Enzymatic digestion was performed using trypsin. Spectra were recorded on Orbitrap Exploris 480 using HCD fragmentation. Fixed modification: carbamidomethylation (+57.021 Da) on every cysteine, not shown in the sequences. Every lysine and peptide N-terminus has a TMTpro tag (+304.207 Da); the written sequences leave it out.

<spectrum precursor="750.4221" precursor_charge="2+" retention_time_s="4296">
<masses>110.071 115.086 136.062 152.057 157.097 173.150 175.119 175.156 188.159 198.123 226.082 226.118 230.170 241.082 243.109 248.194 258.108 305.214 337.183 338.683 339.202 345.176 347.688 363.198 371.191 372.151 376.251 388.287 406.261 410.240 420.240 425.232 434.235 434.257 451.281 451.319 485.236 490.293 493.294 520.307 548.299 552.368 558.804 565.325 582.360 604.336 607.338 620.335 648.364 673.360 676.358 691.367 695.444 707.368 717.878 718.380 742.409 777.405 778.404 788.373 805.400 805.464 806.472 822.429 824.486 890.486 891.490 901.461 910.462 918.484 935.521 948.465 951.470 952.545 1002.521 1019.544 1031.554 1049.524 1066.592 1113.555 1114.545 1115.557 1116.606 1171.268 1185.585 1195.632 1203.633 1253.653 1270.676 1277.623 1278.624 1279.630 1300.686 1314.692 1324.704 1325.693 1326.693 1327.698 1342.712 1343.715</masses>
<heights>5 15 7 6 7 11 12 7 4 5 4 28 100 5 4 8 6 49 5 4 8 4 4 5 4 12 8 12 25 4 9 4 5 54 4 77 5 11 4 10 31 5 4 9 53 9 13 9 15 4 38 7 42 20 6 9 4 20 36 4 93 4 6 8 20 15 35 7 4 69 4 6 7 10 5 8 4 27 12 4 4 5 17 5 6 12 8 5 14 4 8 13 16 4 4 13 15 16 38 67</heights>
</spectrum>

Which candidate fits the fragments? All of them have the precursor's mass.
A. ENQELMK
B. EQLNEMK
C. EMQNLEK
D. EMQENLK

Option: A; peptide: ENQELMK. Number of matched b and y ions: 12 for A, 6 for B, 4 for C and 4 for D.

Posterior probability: 99%
Fragment ions: y1 at 451.319 | y2 at 582.360 | y3 at 695.444 | y4 at 824.486 | y5 at 952.545 | y6 at 1066.592 | b1 at 434.257 | b2 at 548.299 | b3 at 676.358 | b4 at 805.400 | b5 at 918.484 | b6 at 1049.524 | y4-H2O at 806.472 | y5-NH3 at 935.521 | b4-NH3 at 788.373 | b5-NH3 at 901.461 | a1 at 406.261 | a2 at 520.307 | a3 at 648.364 | a4 at 777.405 | a5 at 890.486 | internal QEL at 371.191 | internal NQE at 372.151 | internal NQEL at 485.236 | whole tag at 305.214
Probably co-isolated: TSNSQEPSPQLASSVASTR/3 at m/z 751.05, with y1 at 175.119 | y3 at 363.198 | y4 at 434.235 | b2 at 493.294 | b3 at 607.338 | y6 at 620.335 | y7 at 707.368 | y8 at 778.404 | b5 at 822.429 | y9 at 891.490 | b6 at 951.470 | y10 at 1019.544 | y11 at 1116.606 | y12 at 1203.633 | y13 at 1300.686